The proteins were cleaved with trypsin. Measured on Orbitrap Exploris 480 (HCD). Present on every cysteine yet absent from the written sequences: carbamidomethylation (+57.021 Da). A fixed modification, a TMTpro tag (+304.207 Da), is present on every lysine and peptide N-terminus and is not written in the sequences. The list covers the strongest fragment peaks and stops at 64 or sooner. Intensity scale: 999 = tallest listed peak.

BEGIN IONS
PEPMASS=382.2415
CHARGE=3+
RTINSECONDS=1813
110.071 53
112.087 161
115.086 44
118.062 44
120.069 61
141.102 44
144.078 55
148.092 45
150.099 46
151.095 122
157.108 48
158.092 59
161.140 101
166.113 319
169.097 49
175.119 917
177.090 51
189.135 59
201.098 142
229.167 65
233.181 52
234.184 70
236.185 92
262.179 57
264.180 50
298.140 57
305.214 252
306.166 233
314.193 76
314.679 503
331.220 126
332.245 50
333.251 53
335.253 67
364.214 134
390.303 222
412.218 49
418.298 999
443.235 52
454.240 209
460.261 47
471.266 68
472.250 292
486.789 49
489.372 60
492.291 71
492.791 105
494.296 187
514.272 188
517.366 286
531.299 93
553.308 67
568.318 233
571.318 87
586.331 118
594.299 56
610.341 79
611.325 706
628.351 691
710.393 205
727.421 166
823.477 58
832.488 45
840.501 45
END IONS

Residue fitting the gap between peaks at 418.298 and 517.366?
The gap equals 99.068 and corresponds to valine (V), which has a residue mass of 99.068.

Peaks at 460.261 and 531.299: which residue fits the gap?
Between the peaks lies a gap of 71.038, matching alanine (A), for which the residue mass is 71.037.

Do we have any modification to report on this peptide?
Modifications to report: none.

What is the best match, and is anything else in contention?
#1 LVPAERR: 0.99

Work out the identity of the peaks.
175.119 y1; 331.220 y2; 166.113 y2²⁺; 460.261 y3; 531.299 y4; 628.351 y5; 314.679 y5²⁺; 727.421 y6; 364.214 y6²⁺; 418.298 b1; 517.366 b2; 157.108 y1-H2O; 158.092 y1-NH3; 314.193 y2-NH3; 443.235 y3-NH3; 514.272 y4-NH3; 610.341 y5-H2O; 611.325 y5-NH3; 306.166 y5-NH3²⁺; 710.393 y6-NH3; 390.303 a1; 489.372 a2; 141.102 int PA-CO; 169.097 int PA; 298.140 int PAE; 454.240 int PAER; 112.087 imm. R-NH3; 305.214 whole tag

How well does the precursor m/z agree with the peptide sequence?
Calculation gives m/z 382.2422, hence an error of -1.9 ppm.

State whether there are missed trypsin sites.
No cut occurred after R6, so the count is 1.

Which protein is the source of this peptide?
Caveolae-associated protein 1 (CAVIN1, Q6NZI2), residues 281 to 287.

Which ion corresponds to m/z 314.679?
For m/z 314.679, the assignment is y5²⁺: the last 5 residues (PAERR), charge 2+.